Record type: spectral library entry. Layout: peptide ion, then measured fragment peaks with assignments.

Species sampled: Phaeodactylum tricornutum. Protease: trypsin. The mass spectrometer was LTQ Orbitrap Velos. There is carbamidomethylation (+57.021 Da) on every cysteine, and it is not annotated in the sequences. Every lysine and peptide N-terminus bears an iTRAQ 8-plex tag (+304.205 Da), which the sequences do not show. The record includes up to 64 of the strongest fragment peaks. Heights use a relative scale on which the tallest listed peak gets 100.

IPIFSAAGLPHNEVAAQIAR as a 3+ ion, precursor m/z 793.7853
418.293, 100% "b1"
1205.638, 88% "y11"
603.323, 35% "y11++"
971.527, 34% "y9"
981.533, 23% "y19++"
554.796, 18% "y10++"
1061.627, 17% "b8"
235.119, 17% "int(PH)"
305.209, 16%
857.480, 15% "y8"
629.370, 13% "y6"
1375.742, 13% "y13"
644.340, 12%
728.440, 12% "y7"
390.298, 12% "a1"
458.282, 12%
1108.584, 11% "y10"
183.149, 11% "int(PI-CO)"
628.430, 10% "b3"
211.144, 10% "int(PI)"
1174.715, 10% "b9"
729.434, 9%
1446.781, 9% "y14"
757.426, 7%
358.212, 7% "int(PIF)"
175.119, 7% "y1"
207.124, 7% "int(PH-CO)"
417.291, 7%
558.334, 7% "y5"
876.461, 6% "y17++"
445.246, 6% "int(PIFS)"
422.763, 6%
143.101, 6%
775.494, 5% "b4"
145.102, 5%
1188.606, 5% "y11-NH3"
626.328, 5%
304.227, 5%
1318.726, 5% "y12"
431.768, 4%
110.071, 4% "immonium H"
516.280, 4% "int(PIFSA)"
559.790, 4%
231.112, 4%
645.352, 4%
166.061, 4%
1604.859, 4% "y16"
1038.555, 4%
688.369, 4% "y13++"
427.234, 4%
594.815, 4% "y11-NH3++"
587.319, 3% "int(PIFSAA)"
502.806, 3%
161.111, 3%
1517.807, 3% "y15"
1146.706, 3%
330.182, 3%
201.184, 3%
219.195, 3%
594.319, 3% "y11-H2O++"
788.449, 3%
803.430, 3%
478.201, 3% "int(PHNE)"
163.110, 3%
Chance of being right: 0.99

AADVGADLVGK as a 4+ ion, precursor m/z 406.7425
508.336, 100% "y2"
562.310, 51% "b3"
904.464, 38% "b7"
376.247, 22% "b1"
607.405, 18% "y3"
244.093, 17% "int(GAD)"
153.108, 15%
718.400, 14% "b5"
661.380, 13% "b4"
451.315, 13% "y1"
359.704, 12%
447.283, 10% "b2"
219.194, 9%
305.208, 7% "intact tag"
343.161, 7% "int(ADVG)"
357.177, 7% "int(GADL)"
331.193, 6%
254.672, 6% "y2++"
456.246, 5%
201.184, 5%
187.071, 5% "int(AD)"
188.146, 5%
201.123, 5% "int(DL-CO)"
329.182, 5%
507.337, 5%
221.195, 5%
395.223, 4%
129.066, 4% "int(GA)"
304.205, 4% "y3++"
157.097, 3% "int(VG)"
187.108, 3% "int(DV-CO)"
203.183, 3%
229.119, 3% "int(DL)"
223.201, 3%
281.660, 3%
185.165, 3%
428.249, 3%
145.109, 2%
290.154, 2%
789.436, 2% "b6"
529.225, 2%
561.307, 2%
186.140, 2%
720.485, 2% "y4"
143.100, 2%
1017.548, 2% "b8"
458.186, 2%
571.273, 2%
835.520, 2% "y5"
410.240, 2%
141.094, 2%
215.102, 2% "int(DV)"
300.155, 2% "int(ADL)"
388.248, 2%
903.469, 2%
317.197, 2%
886.457, 2% "b7-H2O"
205.190, 1%
258.108, 1%
452.736, 1%
101.071, 1% "int(GA-CO)"
147.110, 1%
255.134, 1%
443.731, 1%
Chance of being right: 0.99

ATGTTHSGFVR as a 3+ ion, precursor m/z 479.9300
158.081, 100%
565.309, 90% "y5"
110.071, 72% "immonium H"
380.199, 72%
162.114, 51%
163.098, 47%
160.088, 43%
157.097, 43%
162.095, 43%
161.110, 42%
159.104, 42%
175.119, 38% "y1"
702.368, 34% "y6"
376.246, 32% "b1"
478.279, 32% "y4"
280.183, 28%
351.688, 25% "y6++"
652.364, 22%
458.299, 21%
473.925, 20% "p-H2O+++"
447.757, 19%
379.292, 18%
651.364, 16%
305.208, 16%
201.184, 16%
635.363, 15% "b4"
736.412, 15% "b5"
566.305, 15%
718.400, 14% "b5-H2O"
534.314, 14% "b3"
617.352, 12% "b4-H2O"
219.194, 11%
342.682, 11% "y6-H2O++"
803.417, 10% "y7"
405.270, 10%
812.469, 10%
221.194, 10%
800.457, 9%
141.094, 9%
467.921, 9%
810.464, 9%
205.190, 8%
147.110, 8%
808.460, 8%
323.217, 8%
567.347, 8%
477.295, 8% "b2"
437.237, 7% "b6++"
143.100, 7%
153.108, 7%
607.368, 7% "a4"
814.468, 7%
204.153, 6%
145.107, 6%
203.184, 6%
165.117, 6%
423.243, 6%
692.381, 6%
149.117, 6%
402.211, 6% "y7++"
223.201, 6%
139.086, 5%
568.802, 5%
645.899, 5%
Chance of being right: 0.99

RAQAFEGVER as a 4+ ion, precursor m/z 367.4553
352.227, 100%
460.252, 69% "y4"
439.760, 58% "b5++"
330.707, 57% "b3++"
158.081, 44%
304.162, 43% "y2"
153.108, 37%
532.792, 36% "b7++"
425.762, 36%
160.088, 30%
571.285, 28% "y5-H2O"
162.095, 27%
175.119, 26% "y1"
157.097, 23% "int(GV)"
589.295, 23% "y5"
102.055, 20% "immonium E"
161.111, 20%
159.104, 19%
504.281, 17% "b6++"
136.076, 12%
129.102, 11% "int(GV-CO)"
358.186, 10%
451.315, 10%
731.441, 10% "b4"
403.229, 9% "y3"
358.726, 9%
247.159, 8%
530.330, 8%
219.194, 8%
362.270, 8%
490.280, 8%
316.708, 8%
349.213, 7%
181.639, 7%
201.184, 7%
254.131, 7%
203.060, 7%
531.269, 7%
174.131, 6%
287.135, 6% "y2-NH3"
305.210, 6% "intact tag"
286.153, 6% "y2-H2O"
315.727, 6%
523.788, 6% "b7-H2O++"
269.124, 6%
279.158, 5%
211.476, 5%
365.723, 5%
130.050, 5%
265.142, 5%
221.195, 5%
202.119, 4% "y3++"
322.235, 4%
573.391, 4%
660.406, 4% "b3"
160.115, 4%
172.125, 4%
372.270, 4%
112.051, 4%
323.220, 3%
203.184, 3%
141.095, 3%
275.192, 3%
439.263, 3%
Chance of being right: 0.99

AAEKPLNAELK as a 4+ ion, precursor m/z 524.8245
504.815, 100% "b4++"
451.315, 43% "y1"
564.399, 30% "y2"
468.619, 25%
766.945, 21% "b9++"
666.905, 16% "b7++"
609.883, 13% "b6++"
702.424, 11% "b8++"
325.187, 11% "int(PLN)"
504.316, 9%
693.441, 9% "y3"
188.111, 9%
305.209, 8% "intact tag"
219.194, 6%
376.246, 6% "b1"
282.704, 6% "y2++"
764.477, 6% "y4"
878.521, 6% "y5"
490.818, 6%
758.432, 5% "b9-NH3++"
201.123, 5%
102.055, 5% "immonium E"
183.149, 5% "int(PL-CO)"
576.326, 4% "b3"
396.224, 4% "int(PLNA)"
221.194, 4%
201.184, 3%
223.201, 3%
447.285, 3% "b2"
211.144, 3% "int(PL)"
544.834, 3% "y7++"
203.130, 3%
158.082, 3%
495.808, 3% "b4-H2O++"
201.088, 3% "int(AE)"
593.355, 3%
595.885, 3%
480.245, 3%
336.878, 3%
186.088, 3% "int(NA)"
675.431, 2% "y3-H2O"
216.142, 2%
157.097, 2%
508.237, 2%
161.110, 2%
153.110, 2%
315.130, 2% "int(NAE)"
388.283, 2%
203.183, 2%
450.316, 2%
145.108, 2%
149.117, 2%
369.230, 2%
139.087, 2%
205.190, 2%
162.094, 2%
468.288, 2%
666.403, 2%
280.166, 1%
766.454, 1%
147.109, 1%
497.265, 1%
143.100, 1%
563.399, 1%
Chance of being right: 0.99

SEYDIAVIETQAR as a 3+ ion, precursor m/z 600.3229
799.374, 100% "b4"
717.390, 64% "y6"
604.305, 42% "y5"
983.497, 37% "b6"
816.457, 35% "y7"
887.495, 26% "y8"
475.263, 26% "y4"
912.460, 22% "b5"
521.285, 22% "b2"
175.119, 16% "y1"
136.076, 15% "immonium Y"
451.314, 13%
896.464, 13%
499.344, 11%
219.194, 10%
1082.565, 10% "b7"
392.243, 8% "b1"
305.211, 8% "intact tag"
684.350, 8% "b3"
185.165, 7% "int(VI-CO)"
783.380, 7%
564.397, 7%
279.098, 7% "int(YD)"
143.118, 7% "int(AV-CO)"
586.295, 6% "y5-H2O"
201.184, 6%
157.097, 6%
747.934, 6%
418.294, 6%
161.110, 5%
805.433, 5%
243.134, 5% "int(IE)"
246.157, 5% "y2"
221.194, 5%
798.366, 5%
982.481, 5%
162.095, 4%
158.082, 4%
400.191, 4%
110.071, 4%
456.736, 4%
159.104, 4%
201.124, 4%
699.382, 3% "y6-H2O"
145.109, 3%
102.055, 3% "immonium E"
223.201, 3%
171.112, 3% "int(AV)"
187.127, 3%
500.354, 3%
1054.558, 3%
374.208, 3%
213.160, 3% "int(VI)"
492.255, 3%
203.185, 3%
884.472, 3% "a5"
720.375, 3%
141.102, 3%
147.110, 3%
689.419, 3%
503.271, 3% "b2-H2O"
734.395, 3%
215.140, 3% "int(IE-CO)"
426.772, 2%
Chance of being right: 0.99